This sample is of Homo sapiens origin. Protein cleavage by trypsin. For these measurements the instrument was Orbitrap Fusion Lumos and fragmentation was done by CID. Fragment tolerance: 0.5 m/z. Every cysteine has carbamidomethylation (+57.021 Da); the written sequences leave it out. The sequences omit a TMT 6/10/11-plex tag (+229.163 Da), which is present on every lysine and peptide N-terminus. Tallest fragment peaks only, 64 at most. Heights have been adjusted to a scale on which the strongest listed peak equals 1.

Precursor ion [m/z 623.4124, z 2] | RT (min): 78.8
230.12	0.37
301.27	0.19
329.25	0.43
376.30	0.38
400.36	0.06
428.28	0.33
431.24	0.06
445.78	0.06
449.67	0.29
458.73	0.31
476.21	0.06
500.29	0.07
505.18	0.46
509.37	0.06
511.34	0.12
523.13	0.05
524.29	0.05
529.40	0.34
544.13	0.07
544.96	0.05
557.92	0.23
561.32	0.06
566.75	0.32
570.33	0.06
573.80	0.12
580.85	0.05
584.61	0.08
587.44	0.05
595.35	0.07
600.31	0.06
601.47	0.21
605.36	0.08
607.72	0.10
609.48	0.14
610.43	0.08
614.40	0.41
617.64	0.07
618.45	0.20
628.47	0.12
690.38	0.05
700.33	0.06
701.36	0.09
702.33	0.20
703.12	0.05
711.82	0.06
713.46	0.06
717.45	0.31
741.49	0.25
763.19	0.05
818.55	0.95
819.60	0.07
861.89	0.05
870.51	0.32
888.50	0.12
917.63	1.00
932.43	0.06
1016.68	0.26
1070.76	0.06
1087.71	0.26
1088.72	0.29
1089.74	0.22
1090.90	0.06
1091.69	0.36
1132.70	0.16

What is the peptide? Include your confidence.
  VVTVLEK, 99%

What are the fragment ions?
a1 = 301.27 | b1 = 329.25 | y1 = 376.30 | a2 = 400.36 | b2 = 428.28 | y2 = 505.18 | b3-H2O = 511.34 | b3 = 529.40 | y3-NH3 = 601.47 | p-H2O++ = 614.40 | y3 = 618.45 | b4 = 628.47 | y4 = 717.45 | b5 = 741.49 | y5 = 818.55 | y5 isotope = 819.60 | b6 = 870.51 | y6 = 917.63

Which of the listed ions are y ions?
y1, y2, y3, y4, y5 and y6.